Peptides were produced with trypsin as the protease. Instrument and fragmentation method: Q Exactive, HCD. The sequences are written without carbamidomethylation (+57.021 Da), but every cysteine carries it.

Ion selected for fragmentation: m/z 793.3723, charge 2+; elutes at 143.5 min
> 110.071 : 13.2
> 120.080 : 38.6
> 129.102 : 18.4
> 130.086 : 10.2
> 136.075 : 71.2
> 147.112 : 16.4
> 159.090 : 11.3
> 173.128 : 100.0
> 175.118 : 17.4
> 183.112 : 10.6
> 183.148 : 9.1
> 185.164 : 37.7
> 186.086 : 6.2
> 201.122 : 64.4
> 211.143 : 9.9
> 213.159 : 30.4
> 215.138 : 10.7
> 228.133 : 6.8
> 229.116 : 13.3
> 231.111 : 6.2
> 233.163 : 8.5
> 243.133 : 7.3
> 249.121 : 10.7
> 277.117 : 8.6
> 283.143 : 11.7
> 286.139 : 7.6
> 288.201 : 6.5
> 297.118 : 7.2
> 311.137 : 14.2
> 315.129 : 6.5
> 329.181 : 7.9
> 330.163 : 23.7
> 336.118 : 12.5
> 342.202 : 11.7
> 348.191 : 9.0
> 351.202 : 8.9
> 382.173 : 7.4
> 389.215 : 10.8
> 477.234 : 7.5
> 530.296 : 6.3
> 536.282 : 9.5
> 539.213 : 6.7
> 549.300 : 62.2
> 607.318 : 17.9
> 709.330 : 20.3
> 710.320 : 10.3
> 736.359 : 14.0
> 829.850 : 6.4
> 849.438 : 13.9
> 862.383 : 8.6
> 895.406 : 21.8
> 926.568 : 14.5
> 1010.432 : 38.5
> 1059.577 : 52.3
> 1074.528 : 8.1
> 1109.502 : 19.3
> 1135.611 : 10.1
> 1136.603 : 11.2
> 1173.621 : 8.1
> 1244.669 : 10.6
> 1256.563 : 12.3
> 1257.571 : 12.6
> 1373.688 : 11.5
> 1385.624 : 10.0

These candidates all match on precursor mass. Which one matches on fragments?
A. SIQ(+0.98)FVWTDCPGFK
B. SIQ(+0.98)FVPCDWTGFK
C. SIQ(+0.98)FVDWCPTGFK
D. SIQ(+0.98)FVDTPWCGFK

C - SIQ(+0.98)FVDWCPTGFK. Match counts for b and y ions: 9 for A, 9 for B, 12 for C and 10 for D.

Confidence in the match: 0.99
Peak assignments:
immonium F: 120.08
y1-H2O: 129.10
y1-NH3: 130.09
y1: 147.11
immonium W: 159.09
a2: 173.13
b2-H2O: 183.11
b2: 201.12
int IQ(+0.98)-CO: 215.14
int IQ(+0.98): 243.13
int Q(+0.98)F-CO: 249.12
int Q(+0.98)F: 277.12
b3: 330.16
y3: 351.20
b4: 477.23
y5: 549.30
y6: 709.33
y7: 895.41
y8: 1010.43
y9: 1109.50
y10: 1256.56
y10 isotope: 1257.57
y11: 1385.62